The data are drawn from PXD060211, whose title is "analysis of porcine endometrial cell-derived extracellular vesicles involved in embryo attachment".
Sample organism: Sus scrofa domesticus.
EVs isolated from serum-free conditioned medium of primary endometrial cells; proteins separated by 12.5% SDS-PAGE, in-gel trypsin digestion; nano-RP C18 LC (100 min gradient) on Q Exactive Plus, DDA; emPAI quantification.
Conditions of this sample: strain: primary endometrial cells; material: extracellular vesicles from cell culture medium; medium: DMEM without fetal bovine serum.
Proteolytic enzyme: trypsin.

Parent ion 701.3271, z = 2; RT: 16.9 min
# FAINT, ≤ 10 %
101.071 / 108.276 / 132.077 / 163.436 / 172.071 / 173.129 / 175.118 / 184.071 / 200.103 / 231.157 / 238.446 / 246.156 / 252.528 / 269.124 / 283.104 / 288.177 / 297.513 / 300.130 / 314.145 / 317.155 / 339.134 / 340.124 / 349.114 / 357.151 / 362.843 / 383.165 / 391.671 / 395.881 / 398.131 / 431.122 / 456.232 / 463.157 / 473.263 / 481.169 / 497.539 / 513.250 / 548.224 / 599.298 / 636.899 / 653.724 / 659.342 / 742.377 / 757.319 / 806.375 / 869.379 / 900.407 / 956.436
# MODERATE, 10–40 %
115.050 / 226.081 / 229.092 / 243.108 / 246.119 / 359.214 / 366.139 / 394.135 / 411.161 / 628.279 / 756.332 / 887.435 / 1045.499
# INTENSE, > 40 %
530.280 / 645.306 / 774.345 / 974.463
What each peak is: {"175.118": "y1", "974.463": "y9", "1045.499": "y10", "229.092": "b2", "300.130": "b3", "357.151": "b4", "283.104": "b3-17", "340.124": "b4-17", "411.161": "b5-17", "200.103": "int. AGA", "243.108": "int. NAG", "314.145": "int. NAGA", "101.071": "immonium Q"}
Leading candidate: NNAGAQQSPQGSSR, 90%
Elemental formula: C53H88N22O23
Theoretical neutral mass: 1400.6393 Da
Precursor mass error: +0.3 ppm
Bond coverage: 5 of 13
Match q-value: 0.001
Organism: Sus scrofa